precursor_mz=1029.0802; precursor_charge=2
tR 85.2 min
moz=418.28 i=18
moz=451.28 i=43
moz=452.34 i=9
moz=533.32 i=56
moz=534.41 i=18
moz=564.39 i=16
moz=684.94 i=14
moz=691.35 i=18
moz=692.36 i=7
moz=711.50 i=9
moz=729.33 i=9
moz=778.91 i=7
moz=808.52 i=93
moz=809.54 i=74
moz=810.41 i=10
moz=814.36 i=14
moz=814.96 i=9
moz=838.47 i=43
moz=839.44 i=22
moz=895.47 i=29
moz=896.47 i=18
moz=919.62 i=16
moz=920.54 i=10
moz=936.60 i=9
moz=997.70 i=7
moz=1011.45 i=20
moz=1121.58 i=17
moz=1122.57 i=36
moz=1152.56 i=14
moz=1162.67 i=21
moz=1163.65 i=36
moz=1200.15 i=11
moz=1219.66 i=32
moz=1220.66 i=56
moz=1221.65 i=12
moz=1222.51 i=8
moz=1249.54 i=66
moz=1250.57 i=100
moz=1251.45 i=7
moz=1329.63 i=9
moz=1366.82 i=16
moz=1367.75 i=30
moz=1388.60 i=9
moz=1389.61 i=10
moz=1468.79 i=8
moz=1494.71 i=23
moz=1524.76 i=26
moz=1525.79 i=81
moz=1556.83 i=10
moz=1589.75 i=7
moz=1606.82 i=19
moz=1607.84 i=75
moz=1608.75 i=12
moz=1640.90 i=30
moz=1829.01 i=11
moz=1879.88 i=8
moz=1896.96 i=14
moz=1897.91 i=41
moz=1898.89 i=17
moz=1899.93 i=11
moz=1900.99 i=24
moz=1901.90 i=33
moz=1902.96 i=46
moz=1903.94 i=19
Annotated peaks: 451.28 (y1), 564.39 (y2), 711.50 (y3), 808.52 (y4), 936.60 (y5), 1162.67 (y7), 1219.66 (y8), 1366.82 (y9), 1524.76 (y11), 418.28 (b1), 533.32 (b2), 691.35 (b4), 838.47 (b5), 895.47 (b6), 1121.58 (b8), 1249.54 (b9), 1606.82 (b12), 919.62 (y5-NH3), 1329.63 (b10-NH3), 1589.75 (b12-NH3), 452.34 (y1 13C), 534.41 (b2 13C), 692.36 (b4 13C), 839.44 (b5 13C), 896.47 (b6 13C), 920.54 (y5-NH3 13C)
Likeliest peptide: [TMTpro]-LDGTFGPEQPFIK[TMTpro] (0.99)
Mods: a TMTpro tag on the N-terminus and a TMTpro tag on K13 | Bond coverage: 10 of 12 | Species: Streptomyces formicae | Neutral mass: 2056.146 Da

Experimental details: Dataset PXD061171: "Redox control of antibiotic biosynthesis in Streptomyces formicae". The biological material was derived from Streptomyces formicae. The sample: material: whole-cell biomass; medium: SFM agar; time: 5 days growth. Protein digestion was performed with trypsin. Acquisition: CID on Orbitrap Eclipse. Fragment masses are of low resolution, good to about 0.5 m/z.